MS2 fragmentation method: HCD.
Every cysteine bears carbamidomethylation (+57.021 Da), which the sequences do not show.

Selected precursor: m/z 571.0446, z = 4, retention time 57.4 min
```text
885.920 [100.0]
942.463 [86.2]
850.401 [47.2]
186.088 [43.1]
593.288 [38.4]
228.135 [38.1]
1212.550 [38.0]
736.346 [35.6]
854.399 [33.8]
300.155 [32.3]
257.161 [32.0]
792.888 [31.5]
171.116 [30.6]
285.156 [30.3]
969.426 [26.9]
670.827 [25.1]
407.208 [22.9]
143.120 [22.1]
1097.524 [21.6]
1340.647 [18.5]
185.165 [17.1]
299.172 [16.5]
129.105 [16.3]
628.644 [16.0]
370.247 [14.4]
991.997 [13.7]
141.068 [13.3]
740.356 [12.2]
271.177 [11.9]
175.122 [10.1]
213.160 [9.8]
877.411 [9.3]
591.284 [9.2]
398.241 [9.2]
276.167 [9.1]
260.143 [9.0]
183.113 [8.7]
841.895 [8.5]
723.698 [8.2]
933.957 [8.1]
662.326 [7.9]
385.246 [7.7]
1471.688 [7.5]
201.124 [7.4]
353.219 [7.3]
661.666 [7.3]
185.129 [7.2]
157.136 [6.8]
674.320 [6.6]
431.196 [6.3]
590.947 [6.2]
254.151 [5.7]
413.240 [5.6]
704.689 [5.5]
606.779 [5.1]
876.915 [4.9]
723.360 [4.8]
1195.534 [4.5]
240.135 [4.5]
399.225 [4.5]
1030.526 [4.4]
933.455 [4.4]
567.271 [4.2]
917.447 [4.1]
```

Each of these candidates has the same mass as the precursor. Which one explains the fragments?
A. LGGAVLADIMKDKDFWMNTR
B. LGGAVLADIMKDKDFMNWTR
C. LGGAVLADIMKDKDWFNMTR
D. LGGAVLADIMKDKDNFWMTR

It's D: LGGAVLADIMKDKDNFWMTR. Number of matched b and y ions: 25 for A, 25 for B, 26 for C and 28 for D.

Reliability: 0.99
Peak labels: 143.120 a2; 171.116 b2; 175.122 y1; 185.129 internal LA; 185.165 internal VL-CO; 186.088 internal GGA; 213.160 internal VL; 228.135 b3; 260.143 internal MK; 271.177 a4; 276.167 y2; 285.156 internal GGAV; 299.172 b4; 300.155 internal LAD; 370.247 a5; 398.241 b5; 399.225 internal VLAD; 407.208 y3; 413.240 internal LADI; 431.196 internal ADIM; 567.271 y13+++; 590.947 y14+++; 591.284 y14+++ isotope; 593.288 y4; 606.779 y9++; 628.644 y15+++; 661.666 y16+++; 670.827 y10++; 723.360 y19+++; 723.698 y19+++ isotope; 736.346 y11++; 740.356 y5; 792.888 y12++; 841.895 y13-NH3++; 850.401 y13++; 854.399 y6; 876.915 y14-H2O++; 877.411 y14-NH3++; 885.920 y14++; 933.455 y15-H2O++; 933.957 y15-NH3++; 942.463 y15++; 969.426 y7; 991.997 y16++; 1097.524 y8; 1212.550 y9; 1340.647 y10; 1471.688 y11